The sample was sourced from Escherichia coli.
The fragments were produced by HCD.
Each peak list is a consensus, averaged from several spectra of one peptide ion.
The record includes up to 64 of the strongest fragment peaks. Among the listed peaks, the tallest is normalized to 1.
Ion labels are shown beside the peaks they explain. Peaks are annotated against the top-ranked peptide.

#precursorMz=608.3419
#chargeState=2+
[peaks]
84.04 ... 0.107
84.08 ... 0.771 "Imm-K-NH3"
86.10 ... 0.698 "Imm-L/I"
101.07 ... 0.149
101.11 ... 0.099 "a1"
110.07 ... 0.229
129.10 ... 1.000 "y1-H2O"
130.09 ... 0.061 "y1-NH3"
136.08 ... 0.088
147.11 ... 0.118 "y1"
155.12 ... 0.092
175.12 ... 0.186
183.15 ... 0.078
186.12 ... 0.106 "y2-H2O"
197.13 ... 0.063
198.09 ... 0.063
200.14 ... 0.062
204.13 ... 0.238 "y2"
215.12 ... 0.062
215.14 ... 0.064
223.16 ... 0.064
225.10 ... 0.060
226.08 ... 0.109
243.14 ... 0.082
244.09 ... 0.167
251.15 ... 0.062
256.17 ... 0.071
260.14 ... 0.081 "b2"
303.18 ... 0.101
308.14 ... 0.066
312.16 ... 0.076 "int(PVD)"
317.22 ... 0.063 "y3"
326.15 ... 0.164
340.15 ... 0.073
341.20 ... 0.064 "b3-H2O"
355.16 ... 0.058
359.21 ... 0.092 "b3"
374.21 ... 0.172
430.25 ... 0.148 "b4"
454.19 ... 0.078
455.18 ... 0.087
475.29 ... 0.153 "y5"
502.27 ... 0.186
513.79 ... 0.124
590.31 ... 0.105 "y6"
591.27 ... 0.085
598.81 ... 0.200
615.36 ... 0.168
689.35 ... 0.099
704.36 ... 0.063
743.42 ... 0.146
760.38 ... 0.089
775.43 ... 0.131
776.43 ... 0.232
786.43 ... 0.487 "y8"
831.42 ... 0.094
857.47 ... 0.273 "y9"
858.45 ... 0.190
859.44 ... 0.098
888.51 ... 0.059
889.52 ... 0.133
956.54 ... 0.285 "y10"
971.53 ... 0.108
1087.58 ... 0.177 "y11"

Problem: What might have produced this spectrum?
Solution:
  KMVAPVDGTIGK 0.99

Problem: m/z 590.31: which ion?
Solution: m/z: 590.31 | Ion: y6 | Description: the last 6 residues (DGTIGK), charge 1+

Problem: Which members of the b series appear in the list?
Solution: b2, b3 and b4.

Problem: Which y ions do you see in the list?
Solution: y1, y2, y3, y5, y6, y8, y9, y10 and y11.